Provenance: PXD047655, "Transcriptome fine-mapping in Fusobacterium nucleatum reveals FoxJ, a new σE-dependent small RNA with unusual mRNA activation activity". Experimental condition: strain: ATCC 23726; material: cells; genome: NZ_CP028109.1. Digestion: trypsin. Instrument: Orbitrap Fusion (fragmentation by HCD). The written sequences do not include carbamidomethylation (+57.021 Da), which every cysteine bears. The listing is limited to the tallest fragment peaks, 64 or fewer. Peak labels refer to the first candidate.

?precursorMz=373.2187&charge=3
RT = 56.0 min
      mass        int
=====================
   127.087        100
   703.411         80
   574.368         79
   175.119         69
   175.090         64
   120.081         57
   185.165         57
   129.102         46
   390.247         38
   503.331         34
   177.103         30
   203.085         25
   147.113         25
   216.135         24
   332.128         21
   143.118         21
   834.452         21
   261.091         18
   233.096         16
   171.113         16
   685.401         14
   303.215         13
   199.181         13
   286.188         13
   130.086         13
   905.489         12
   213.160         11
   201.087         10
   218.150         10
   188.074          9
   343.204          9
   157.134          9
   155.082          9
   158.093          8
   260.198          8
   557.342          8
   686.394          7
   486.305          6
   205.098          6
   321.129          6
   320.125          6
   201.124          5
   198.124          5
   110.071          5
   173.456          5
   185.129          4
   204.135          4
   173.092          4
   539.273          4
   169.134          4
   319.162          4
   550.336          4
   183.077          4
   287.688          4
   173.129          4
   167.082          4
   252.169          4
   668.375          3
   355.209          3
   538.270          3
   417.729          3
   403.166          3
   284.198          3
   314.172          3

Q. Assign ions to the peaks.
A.
175.119 y1
303.215 y2
390.247 y3
503.331 y4
252.169 y4 2+
574.368 y5
287.688 y5 2+
703.411 y6
834.452 y7
417.729 y7 2+
905.489 y8
213.160 b2
284.198 b3
158.093 y1-NH3
286.188 y2-NH3
486.305 y4-NH3
557.342 y5-NH3
685.401 y6-H2O
343.204 y6-H2O 2+
185.165 a2
143.118 internal VA-CO
157.134 internal AL-CO
171.113 internal VA
173.092 internal EA-CO
173.129 internal LS-CO
175.090 internal AM-CO
183.077 internal EA-H2O
185.129 internal AL
198.124 internal SK-H2O
201.087 internal EA
201.124 internal LS
203.085 internal AM
216.135 internal SK
233.096 internal ME-CO
261.091 internal ME
314.172 internal EAL
332.128 internal AME
403.166 internal AMEA

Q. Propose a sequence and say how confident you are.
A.
* IVAMEALSKR | fairly high
* LVAMEALSKR | very low
Mass alone cannot separate the I and L versions.

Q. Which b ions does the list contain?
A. b2 and b3.

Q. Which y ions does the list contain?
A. y1, y2, y3, y4, y5, y6, y7 and y8.

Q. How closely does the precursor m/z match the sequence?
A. The m/z should be 373.2181 in theory, so the error is +1.6 ppm.

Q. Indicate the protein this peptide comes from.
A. Small ribosomal subunit protein bS16 (rpsP, Q8RDV8), residues 19 to 28.